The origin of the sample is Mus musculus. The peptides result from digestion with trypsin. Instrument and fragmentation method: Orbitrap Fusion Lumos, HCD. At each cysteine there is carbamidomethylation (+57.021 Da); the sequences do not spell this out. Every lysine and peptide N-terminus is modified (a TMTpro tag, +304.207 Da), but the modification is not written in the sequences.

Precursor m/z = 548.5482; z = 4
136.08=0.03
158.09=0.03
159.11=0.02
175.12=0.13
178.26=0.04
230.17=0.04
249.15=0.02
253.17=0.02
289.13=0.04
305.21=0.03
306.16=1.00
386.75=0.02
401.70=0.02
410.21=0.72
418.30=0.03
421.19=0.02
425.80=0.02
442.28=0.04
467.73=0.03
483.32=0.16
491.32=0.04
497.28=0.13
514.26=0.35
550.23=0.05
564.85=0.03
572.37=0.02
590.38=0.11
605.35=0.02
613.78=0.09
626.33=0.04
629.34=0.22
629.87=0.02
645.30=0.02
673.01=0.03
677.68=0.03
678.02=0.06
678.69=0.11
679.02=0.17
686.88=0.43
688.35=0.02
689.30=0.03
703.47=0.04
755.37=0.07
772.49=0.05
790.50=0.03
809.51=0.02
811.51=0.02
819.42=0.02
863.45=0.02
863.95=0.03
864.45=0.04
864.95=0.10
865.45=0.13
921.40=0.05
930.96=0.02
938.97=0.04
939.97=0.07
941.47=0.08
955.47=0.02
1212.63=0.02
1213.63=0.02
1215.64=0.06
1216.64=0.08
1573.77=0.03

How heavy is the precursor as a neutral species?
Applying (m/z − 1.00728) × 4 yields 2190.164 Da.

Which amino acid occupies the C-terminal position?
R, that is, arginine.

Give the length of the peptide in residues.
12 residues.

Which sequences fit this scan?
LKDYEDLREDMR
Certainty: 0.99

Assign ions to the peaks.
136.08 Imm-Y, 158.09 y1-NH3, 175.12 y1, 289.13 y2-NH3, 305.21 whole tag, 306.16 y2, 401.70 y6-NH3++, 410.21 y6++, 418.30 b1, 421.19 y3, 425.80 b2++, 467.73 y7++, 483.32 b3++, 514.26 EDLR internal, 550.23 y4, 564.85 b4++, 613.78 y9++, 629.34 b10+++, 686.88 b6++, 689.30 y5-NH3, 819.42 y6
Likely also present: VSVISVEEPPQR [z=3] - 491.32 b2, 497.28 y4, 590.38 b3, 626.33 y5, 703.47 b4, 755.37 y6, 790.50 b5, 941.47 y8